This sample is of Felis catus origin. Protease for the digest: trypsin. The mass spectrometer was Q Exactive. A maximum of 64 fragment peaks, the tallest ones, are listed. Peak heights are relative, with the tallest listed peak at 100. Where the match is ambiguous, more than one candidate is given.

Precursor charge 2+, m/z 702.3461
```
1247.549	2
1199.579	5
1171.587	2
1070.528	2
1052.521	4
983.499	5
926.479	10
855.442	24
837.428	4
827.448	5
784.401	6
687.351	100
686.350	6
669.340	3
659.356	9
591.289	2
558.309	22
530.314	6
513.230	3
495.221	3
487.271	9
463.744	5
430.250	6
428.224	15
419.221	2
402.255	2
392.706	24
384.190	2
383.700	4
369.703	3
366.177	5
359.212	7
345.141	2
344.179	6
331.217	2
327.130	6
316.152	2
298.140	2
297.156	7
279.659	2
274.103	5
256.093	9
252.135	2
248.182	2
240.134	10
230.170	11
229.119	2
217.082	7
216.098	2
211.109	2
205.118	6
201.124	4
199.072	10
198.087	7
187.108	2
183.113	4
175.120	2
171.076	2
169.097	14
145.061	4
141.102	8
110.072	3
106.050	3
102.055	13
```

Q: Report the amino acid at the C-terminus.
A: S, that is, serine.

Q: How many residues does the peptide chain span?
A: 13 amino acid residues.

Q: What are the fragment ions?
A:
106.050  y1 +S
205.118  y2 +V
359.212  b1 +[TMT6plex]-E
430.250  b2 +A
487.271  b3 +G
558.309  b4 +A
687.351  b5 +E
784.401  b6 +P
855.442  b7 +A
926.479  b8 +A
983.499  b9 +G
1070.528  b10 +S
1199.579  b11 +E
187.108  y2-18
316.152  y3-18
669.340  b5-18
837.428  b7-18
1052.521  b10-18
331.217  a1
402.255  a2
530.314  a4
659.356  a5
827.448  a7
1171.587  a11
141.102  internal-PA-28
145.061  internal-GS
169.097  internal-PA
198.087  internal-AGS-18
199.072  internal-SE-18
201.124  internal-EV-28
211.109  internal-EV-18
216.098  internal-AGS
217.082  internal-SE
229.119  internal-EV
240.134  internal-PAA
256.093  internal-GSE-18
274.103  internal-GSE
297.156  internal-PAAG
298.140  internal-AEP
345.141  internal-AGSE
384.190  internal-PAAGS
513.230  internal-PAAGSE
102.055  immonium E
230.170  tag ion

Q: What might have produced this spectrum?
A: [TMT6plex]-EAGAEPAAGSEVS (prob. 0.99)

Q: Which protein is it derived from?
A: Cystatin kininogen-type domain-containing protein (KNG1, A0ABI7ZF99), residues 415 to 427.

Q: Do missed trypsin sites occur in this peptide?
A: Missed sites: 0.